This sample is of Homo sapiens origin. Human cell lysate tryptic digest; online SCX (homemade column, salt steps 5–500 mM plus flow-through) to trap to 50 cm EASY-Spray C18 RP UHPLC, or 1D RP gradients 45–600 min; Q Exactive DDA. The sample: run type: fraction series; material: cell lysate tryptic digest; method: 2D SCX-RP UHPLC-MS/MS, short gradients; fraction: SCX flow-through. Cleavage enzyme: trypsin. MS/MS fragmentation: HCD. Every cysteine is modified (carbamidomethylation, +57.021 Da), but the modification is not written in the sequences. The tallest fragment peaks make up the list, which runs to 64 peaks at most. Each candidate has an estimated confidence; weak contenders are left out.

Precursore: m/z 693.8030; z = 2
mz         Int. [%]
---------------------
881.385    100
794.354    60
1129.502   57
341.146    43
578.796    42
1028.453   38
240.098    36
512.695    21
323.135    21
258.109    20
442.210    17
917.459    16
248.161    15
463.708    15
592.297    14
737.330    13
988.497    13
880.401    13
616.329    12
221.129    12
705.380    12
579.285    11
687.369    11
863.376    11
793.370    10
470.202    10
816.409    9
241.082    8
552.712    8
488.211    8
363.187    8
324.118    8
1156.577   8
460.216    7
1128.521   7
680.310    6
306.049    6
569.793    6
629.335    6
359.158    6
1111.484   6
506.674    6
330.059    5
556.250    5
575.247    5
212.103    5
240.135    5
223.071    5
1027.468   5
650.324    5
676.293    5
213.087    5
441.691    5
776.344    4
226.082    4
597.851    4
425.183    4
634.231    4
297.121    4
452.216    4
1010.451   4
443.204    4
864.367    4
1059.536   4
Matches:
- EQTFSGGTSQ(+0.98)DTK (prob. 99%)
Modified residues: deamidation on Q10
Formula: C56H87N15O26
Calculated monoisotopic mass: 1385.5947 Da
Intensity explained: 53%
Source protein: Thyroid hormone receptor-associated protein 3 (THRAP3, Q9Y2W1)
Position in protein: 203-215
Order taken from the database: E1-Q2, T8-Q10, T12-K13
Peak assignments: 248.161: y2, 363.187: y3, 680.310: y6, 737.330: y7, 794.354: y8, 881.385: y9, 1028.453: y10, 1129.502: y11, 258.109: b2, 359.158: b3, 776.344: y8-H2O, 863.376: y9-H2O, 1010.451: y10-H2O, 1111.484: y11-H2O, 556.250: y11-H2O++, 240.098: b2-H2O, 241.082: b2-NH3, 341.146: b3-H2O, 488.211: b4-H2O, 575.247: b5-H2O